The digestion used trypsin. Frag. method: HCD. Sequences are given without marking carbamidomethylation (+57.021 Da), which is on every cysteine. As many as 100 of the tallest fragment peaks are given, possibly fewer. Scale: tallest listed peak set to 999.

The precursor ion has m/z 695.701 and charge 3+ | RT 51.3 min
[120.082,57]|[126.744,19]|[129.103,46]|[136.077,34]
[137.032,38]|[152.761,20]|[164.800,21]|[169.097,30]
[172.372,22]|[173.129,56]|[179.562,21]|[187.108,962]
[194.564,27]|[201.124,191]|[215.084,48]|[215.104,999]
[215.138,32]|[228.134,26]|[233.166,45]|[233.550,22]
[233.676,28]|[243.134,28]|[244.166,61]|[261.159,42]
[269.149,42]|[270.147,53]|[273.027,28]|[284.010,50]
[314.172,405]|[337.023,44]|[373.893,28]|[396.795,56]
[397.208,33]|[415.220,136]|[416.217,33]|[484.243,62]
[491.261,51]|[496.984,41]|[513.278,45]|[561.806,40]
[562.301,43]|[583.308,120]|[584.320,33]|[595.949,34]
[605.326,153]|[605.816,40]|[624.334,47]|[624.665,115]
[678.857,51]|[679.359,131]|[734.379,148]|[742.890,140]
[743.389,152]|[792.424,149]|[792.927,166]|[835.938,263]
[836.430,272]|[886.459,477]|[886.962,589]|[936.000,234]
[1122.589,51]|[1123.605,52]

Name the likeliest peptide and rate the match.
DVVTSVQFSPHGNLLASASR (0.99)

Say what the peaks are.
120.08: immonium F; 173.13: internal VT-CO; 187.11: a(2); 201.12: internal VT; 215.10: b(2); 228.13: internal VQ; 314.17: b(3); 397.21: b(4)-H2O; 415.22: b(4); 416.22: internal TSVQ; 484.24: b(5)-H2O; 491.26: y(5); 513.28: y(10)++; 561.81: y(11)++; 583.31: b(6)-H2O; 605.33: y(12)++; 624.33: y(18)+++; 678.86: y(13)++; 734.38: y(14)-NH3++; 742.89: y(14)++; 743.39: y(14)++ M+1; 792.42: y(15)++; 792.93: y(15)++ M+1; 835.94: y(16)++; 886.46: y(17)++; 886.96: y(17)++ M+1; 936.00: y(18)++; 1122.59: y(11)